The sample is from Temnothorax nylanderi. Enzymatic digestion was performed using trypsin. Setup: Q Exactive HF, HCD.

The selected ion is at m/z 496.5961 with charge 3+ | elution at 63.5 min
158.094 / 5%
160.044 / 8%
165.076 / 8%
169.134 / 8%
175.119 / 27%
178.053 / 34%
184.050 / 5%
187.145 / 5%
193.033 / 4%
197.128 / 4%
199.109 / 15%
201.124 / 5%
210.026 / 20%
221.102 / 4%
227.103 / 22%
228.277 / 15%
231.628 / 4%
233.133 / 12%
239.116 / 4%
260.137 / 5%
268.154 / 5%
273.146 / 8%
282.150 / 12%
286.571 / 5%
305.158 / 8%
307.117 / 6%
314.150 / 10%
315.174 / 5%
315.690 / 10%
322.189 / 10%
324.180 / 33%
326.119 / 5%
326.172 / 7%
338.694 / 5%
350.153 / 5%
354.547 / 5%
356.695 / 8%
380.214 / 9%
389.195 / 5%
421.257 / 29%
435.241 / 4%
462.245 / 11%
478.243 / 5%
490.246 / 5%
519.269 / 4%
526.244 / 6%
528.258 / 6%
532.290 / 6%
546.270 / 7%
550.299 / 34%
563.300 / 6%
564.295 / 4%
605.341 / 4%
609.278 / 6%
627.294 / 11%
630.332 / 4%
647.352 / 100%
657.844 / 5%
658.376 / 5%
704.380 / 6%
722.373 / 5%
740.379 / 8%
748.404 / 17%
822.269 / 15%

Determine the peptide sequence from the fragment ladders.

The precursor, m/z 496.5961 with charge state 3+, has neutral mass 1486.766 Da.

y series, C-terminal residue first, counted from water plus a proton (19.018):
y1 175.119: +156.101 = R
y2 322.189: +147.070 = F
y3 421.257: +99.068 = V
y4 550.299: +129.042 = E
y5 647.352: +97.053 = P
y6 748.404: +101.052 = T
Gap from the last y ion to MH+: 739.37 = a gap (residues unknown)

b-ion series, N-terminus onward, starting at 1.007 (a proton):
b(n) 526.244: +525.237 = a gap (residues unknown)
b(n) 627.294: +101.050 = T
b(n) 740.379: +113.085 = L/I

Reading, N- to C-terminus: [gap 525.237]TLTPEVFR (unresolved stretches are given as masses). Read L as L or I.

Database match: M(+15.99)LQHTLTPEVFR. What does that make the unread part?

M(+15.99)LQH accounts for the 525.237 gap (calc. 525.237).
Its calculated mass is 1486.760 Da, and the precursor gives 1486.766.

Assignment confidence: 0.99
Annotation: {"y1": 175.119, "y2": 322.189, "y3": 421.257, "y4": 550.299, "y5": 647.352, "y5(2+)": 324.180, "y6": 748.404, "b4": 526.244, "b5": 627.294, "b5(2+)": 314.150, "b6": 740.379, "y1-NH3": 158.094, "y4-H2O": 532.290, "y5-NH3": 630.332, "y5-H2O(2+)": 315.174, "b2-CH4SO": 197.128, "b4-CH4SO": 462.245, "b5-H2O": 609.278, "b6-H2O": 722.373, "a2": 233.133, "int(TP)": 199.109, "int(HT-H2O)": 221.102, "int(PE)": 227.103, "int(HT)": 239.116, "int(PEV)": 326.172}